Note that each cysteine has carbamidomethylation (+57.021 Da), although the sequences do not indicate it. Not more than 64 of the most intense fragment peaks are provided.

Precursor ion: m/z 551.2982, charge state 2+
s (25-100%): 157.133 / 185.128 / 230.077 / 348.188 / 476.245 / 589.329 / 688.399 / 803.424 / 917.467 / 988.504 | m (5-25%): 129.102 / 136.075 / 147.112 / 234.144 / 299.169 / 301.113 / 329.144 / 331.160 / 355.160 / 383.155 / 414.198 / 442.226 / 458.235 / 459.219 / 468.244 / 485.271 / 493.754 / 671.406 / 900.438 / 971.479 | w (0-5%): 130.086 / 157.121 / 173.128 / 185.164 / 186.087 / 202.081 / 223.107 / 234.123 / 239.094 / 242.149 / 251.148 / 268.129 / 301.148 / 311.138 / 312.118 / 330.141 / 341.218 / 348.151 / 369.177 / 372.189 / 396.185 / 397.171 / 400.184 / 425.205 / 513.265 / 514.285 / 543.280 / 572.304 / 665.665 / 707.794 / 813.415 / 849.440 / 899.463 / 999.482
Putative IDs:
#1 LANDVIQNSK (confidence 0.99)
Mods: none
Monoisotopic mass: 1100.5826 Da
Mass error: -0.7 ppm
Cleavages seen: 9 of 9
Measured neutral mass: 1100.582 Da
Residues the ladder does not order: none
Marked peaks: 129.102 is y1-H2O, 130.086 is y1-NH3, 147.112 is y1, 157.133 is a2, 185.128 is b2, 186.087 is AN internal, 202.081 is NS internal, 230.077 is ND internal, 234.144 is y2, 242.149 is IQ internal, 299.169 is b3, 301.113 is AND internal, 329.144 is NDV internal, 330.141 is QNS internal, 331.160 is y3-NH3, 341.218 is VIQ internal, 348.188 is y3, 396.185 is b4-H2O, 397.171 is b4-NH3, 400.184 is ANDV internal, 414.198 is b4, 442.226 is NDVI internal, 458.235 is y4-H2O, 459.219 is y4-NH3, 476.245 is y4, 485.271 is a5, 513.265 is b5, 572.304 is y5-NH3, 589.329 is y5, 688.399 is y6, 803.424 is y7, 899.463 is y8-H2O, 900.438 is y8-NH3, 917.467 is y8, 971.479 is y9-NH3, 988.504 is y9

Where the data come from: The analysed material came from Homo sapiens. Fragmentation technique: HCD.